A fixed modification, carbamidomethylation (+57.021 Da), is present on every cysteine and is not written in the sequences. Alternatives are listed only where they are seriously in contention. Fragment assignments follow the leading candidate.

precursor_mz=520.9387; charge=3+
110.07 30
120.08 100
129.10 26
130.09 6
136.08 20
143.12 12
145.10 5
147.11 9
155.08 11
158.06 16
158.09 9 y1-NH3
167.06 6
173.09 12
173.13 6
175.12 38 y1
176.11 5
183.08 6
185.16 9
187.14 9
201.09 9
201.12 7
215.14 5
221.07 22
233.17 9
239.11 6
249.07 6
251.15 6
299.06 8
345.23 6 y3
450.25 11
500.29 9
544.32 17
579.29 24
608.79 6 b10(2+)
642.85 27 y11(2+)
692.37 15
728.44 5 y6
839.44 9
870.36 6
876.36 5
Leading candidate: M[Oxidation]EAEREAVRQGIR
Conf.: 90%
Modified residues: oxidation on M1
Intensity explained: 16%
Cleavages seen: 4 of 12
From protein: Complexin-1 (CPLX1, O14810)
Measured neutral mass: 1559.794 Da
Order taken from the database: M1-E2, A3-A7, V8-Q10, G11-I12

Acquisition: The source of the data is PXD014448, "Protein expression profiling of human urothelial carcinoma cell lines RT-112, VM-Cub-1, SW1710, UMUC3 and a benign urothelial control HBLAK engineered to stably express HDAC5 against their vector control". Derived from Homo sapiens. Recorded for this sample: strain: RT-112; material: cultured cells; genotype: empty vector control; health: urothelial carcinoma; medium: DMEM GlutaMAX with 10% fetal calf serum. The proteins were cleaved with trypsin. Peptides were fragmented with HCD and the spectra were recorded on Q Exactive.